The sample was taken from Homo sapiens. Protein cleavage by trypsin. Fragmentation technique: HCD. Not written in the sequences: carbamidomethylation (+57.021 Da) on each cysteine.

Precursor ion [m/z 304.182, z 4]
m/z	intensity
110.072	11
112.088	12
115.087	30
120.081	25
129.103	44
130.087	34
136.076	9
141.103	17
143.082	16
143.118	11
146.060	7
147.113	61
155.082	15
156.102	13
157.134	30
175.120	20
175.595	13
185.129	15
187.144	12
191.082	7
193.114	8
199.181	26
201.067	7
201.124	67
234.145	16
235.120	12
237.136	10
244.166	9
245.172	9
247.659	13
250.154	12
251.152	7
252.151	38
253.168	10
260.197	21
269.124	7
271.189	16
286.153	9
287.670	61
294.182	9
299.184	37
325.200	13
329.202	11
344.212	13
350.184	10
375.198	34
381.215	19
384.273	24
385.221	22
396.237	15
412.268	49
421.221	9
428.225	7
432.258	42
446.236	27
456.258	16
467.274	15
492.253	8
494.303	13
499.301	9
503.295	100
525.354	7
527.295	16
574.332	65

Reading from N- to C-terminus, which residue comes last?
K, lysine.

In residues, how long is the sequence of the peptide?
The peptide is 11 residues long.

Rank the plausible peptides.
DIRAALAAERK 0.99

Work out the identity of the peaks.
immonium R-NH3 (112.088) | int(AA-CO) (115.087) | y1-H2O (129.103) | y1-NH3 (130.087) | int(AA) (143.082) | y1 (147.113) | int(AL-CO) (157.134) | int(AL) (185.129) | b3 2+ (193.114) | a2 (201.124) | y4 2+ (252.151) | int(ER) (286.153) | y5 2+ (287.670) | int(RAA) (299.184) | y9 3+ (329.202) | y6 2+ (344.212) | b3 (385.221) | int(IRAA) (412.268) | int(AAER) (428.225) | y3 (432.258) | b4 (456.258) | a5 (499.301) | y4 (503.295) | b5 (527.295) | y5 (574.332)